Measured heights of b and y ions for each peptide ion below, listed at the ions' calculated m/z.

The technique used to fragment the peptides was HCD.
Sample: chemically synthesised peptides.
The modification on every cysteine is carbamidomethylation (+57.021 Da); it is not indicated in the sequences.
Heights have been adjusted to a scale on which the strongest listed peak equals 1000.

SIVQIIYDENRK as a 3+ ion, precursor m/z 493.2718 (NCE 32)
201.123 = 490 (b(2)+); 273.653 = 20 (y(4)++); 300.192 = 50 (b(3)+);
303.214 = 30 (y(2)+); 412.698 = 210 (y(6)++); 417.257 = 120 (y(3)+);
428.250 = 10 (b(4)+); 469.241 = 210 (y(7)++); 525.783 = 290 (y(8)++);
541.334 = 10 (b(5)+); 546.299 = 230 (y(4)+); 589.812 = 180 (y(9)++);
639.346 = 380 (y(10)++); 661.326 = 390 (y(5)+); 824.390 = 1000 (y(6)+);
937.474 = 770 (y(7)+); 1050.558 = 580 (y(8)+)

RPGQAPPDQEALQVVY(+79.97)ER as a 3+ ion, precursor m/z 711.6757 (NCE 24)
175.119 = 150 (y(1)+); 304.162 = 130 (y(2)+); 323.633 = 40 (y(4)++);
437.197 = 70 (y(6)++); 474.238 = 80 (b(9)++); 493.739 = 150 (y(7)++);
510.278 = 260 (b(5)+); 538.760 = 560 (b(10)++); 547.191 = 340 (y(3)+);
574.278 = 1000 (b(11)++); 630.820 = 800 (b(12)++); 646.260 = 840 (y(4)+);
694.849 = 720 (b(13)++); 744.384 = 710 (b(14)++); 745.328 = 830 (y(5)+);
793.918 = 140 (b(15)++); 812.374 = 130 (y(13)++); 819.411 = 200 (b(8)+);
873.387 = 300 (y(6)+); 947.469 = 40 (b(9)+); 986.471 = 190 (y(7)+);
1057.508 = 60 (y(8)+); 1076.512 = 160 (b(10)+); 1147.549 = 280 (b(11)+);
1260.633 = 120 (b(12)+)

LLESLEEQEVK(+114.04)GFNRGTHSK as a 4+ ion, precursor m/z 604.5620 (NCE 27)
147.113 = 30 (y(1)+); 227.175 = 800 (b(2)+); 234.145 = 60 (y(2)+);
356.218 = 100 (b(3)+); 371.204 = 30 (y(3)+); 400.212 = 20 (y(7)++);
415.886 = 20 (y(10)+++); 443.250 = 50 (b(4)+); 448.909 = 50 (y(11)+++);
472.251 = 10 (y(4)+); 473.746 = 30 (y(8)++); 502.257 = 290 (y(9)++);
529.273 = 60 (y(5)+); 534.610 = 40 (y(13)+++); 556.334 = 30 (b(5)+);
577.625 = 50 (y(14)+++); 620.638 = 170 (y(15)+++); 623.326 = 370 (y(10)++);
658.333 = 280 (y(16)+++); 672.860 = 330 (y(11)++); 682.348 = 30 (b(17)+++);
685.374 = 40 (y(6)+); 687.343 = 570 (y(17)+++); 730.358 = 1000 (y(18)+++);
737.381 = 450 (y(12)++); 768.052 = 310 (y(19)+++); 799.417 = 20 (y(7)+);
801.411 = 470 (y(13)++); 808.912 = 20 (b(13)++); 814.419 = 30 (b(7)+);
865.933 = 630 (y(14)++); 930.453 = 630 (y(15)++); 986.995 = 150 (y(16)++);
1003.507 = 20 (y(9)+); 1030.511 = 210 (y(17)++); 1095.033 = 20 (y(18)++)

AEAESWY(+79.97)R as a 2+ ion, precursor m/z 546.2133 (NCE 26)
175.119 = 50 (y(1)+); 201.087 = 930 (b(2)+); 272.124 = 260 (b(3)+);
346.134 = 30 (y(4)++); 401.167 = 100 (b(4)+); 410.655 = 30 (y(5)++);
418.149 = 150 (y(2)+); 446.173 = 120 (y(6)++); 488.199 = 20 (b(5)+);
510.695 = 30 (y(7)++); 604.228 = 270 (y(3)+); 691.260 = 900 (y(4)+);
820.303 = 310 (y(5)+); 891.340 = 1000 (y(6)+); 1020.382 = 10 (y(7)+)